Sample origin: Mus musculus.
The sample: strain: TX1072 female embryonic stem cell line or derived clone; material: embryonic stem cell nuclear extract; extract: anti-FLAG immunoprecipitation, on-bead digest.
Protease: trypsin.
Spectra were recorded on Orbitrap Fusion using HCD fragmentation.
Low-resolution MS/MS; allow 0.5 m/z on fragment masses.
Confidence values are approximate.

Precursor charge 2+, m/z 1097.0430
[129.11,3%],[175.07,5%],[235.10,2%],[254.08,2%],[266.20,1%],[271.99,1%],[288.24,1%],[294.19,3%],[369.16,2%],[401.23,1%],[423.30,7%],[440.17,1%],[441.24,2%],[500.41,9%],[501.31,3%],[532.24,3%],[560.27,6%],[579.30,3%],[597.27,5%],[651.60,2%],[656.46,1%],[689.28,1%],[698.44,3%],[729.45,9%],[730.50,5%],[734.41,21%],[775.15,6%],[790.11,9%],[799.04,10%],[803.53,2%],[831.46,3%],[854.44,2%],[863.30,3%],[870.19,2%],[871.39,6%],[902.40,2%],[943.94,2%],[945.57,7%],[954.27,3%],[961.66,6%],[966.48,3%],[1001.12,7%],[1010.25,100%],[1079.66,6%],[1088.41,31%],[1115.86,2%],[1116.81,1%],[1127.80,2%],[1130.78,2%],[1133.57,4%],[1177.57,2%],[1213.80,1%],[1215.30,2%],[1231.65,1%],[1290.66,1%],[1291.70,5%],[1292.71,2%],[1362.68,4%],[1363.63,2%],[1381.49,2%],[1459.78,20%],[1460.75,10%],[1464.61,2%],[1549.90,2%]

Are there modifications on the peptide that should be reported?
No modifications to list.

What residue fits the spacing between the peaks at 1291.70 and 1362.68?
Subtraction gives 70.98, which matches the residue mass of alanine (A) (71.04).

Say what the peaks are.
- y2, 288.24
- b4, 369.16
- y4, 500.41
- y4 13C, 501.31
- b6-H2O, 579.30
- b6, 597.27
- y6, 729.45
- b7, 734.41
- b16 2+ or y15-H2O 2+, 790.11
- y15 2+, 799.04
- b8, 831.46
- b9, 902.40
- y8, 945.57
- y18 2+, 961.66
- y19 2+ or b20 2+, 1010.25
- precursor-H2O 2+, 1088.41
- y10, 1133.57
- y12, 1291.70
- y12 13C, 1292.71
- y13, 1362.68
- y13 13C, 1363.63
- y14, 1459.78
- y14 13C, 1460.75

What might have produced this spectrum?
{"SSPPVEHPAGTSTTDNDVIIR": "99%"}